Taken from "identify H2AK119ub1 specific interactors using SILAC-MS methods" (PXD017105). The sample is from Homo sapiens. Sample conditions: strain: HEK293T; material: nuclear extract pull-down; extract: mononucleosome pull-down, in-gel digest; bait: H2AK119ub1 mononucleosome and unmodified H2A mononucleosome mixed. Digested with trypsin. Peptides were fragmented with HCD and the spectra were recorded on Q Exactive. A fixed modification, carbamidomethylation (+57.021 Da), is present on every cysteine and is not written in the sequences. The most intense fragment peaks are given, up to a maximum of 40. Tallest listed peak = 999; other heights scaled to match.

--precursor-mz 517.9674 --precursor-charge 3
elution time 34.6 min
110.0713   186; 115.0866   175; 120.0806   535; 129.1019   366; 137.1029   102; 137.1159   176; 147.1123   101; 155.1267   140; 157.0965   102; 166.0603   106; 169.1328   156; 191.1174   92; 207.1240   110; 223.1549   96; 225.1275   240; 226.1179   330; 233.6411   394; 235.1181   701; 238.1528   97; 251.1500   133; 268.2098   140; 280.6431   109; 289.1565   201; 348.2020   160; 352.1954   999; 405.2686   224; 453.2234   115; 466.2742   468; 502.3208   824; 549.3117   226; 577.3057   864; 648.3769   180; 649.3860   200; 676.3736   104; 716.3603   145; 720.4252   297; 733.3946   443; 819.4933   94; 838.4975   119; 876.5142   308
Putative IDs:
1) R[+10.0083]ANPQVGVAFPHIK[+8.0142]: 99%
Elemental formula: C58[13C]12H112N16[15N]6O17; Theoretical neutral mass: 1550.8800 Da; Explained intensity: 82%; Bonds covered: 12 of 13; Species: Homo sapiens; Measured neutral mass: 1550.880 Da
Annotated peaks:
110.0713  imm(H)
120.0806  imm(F)
129.1019  VG-CO internal
137.1159  y1-H2O
155.1267  y1
157.0965  VG internal
207.1240  PH-CO internal
223.1549  HI-CO internal
225.1275  b4²⁺
226.1179  PQ internal
235.1181  PH internal
238.1528  b2
251.1500  HI internal
268.2098  y2
280.6431  b5-NH3²⁺
289.1565  b5²⁺
348.2020  PHI internal
352.1954  b3
405.2686  y3
453.2234  AFPH internal
502.3208  y4
549.3117  a5
577.3057  b5
648.3769  a6
649.3860  y5
676.3736  b6
720.4252  y6
733.3946  b7
819.4933  y7
876.5142  y8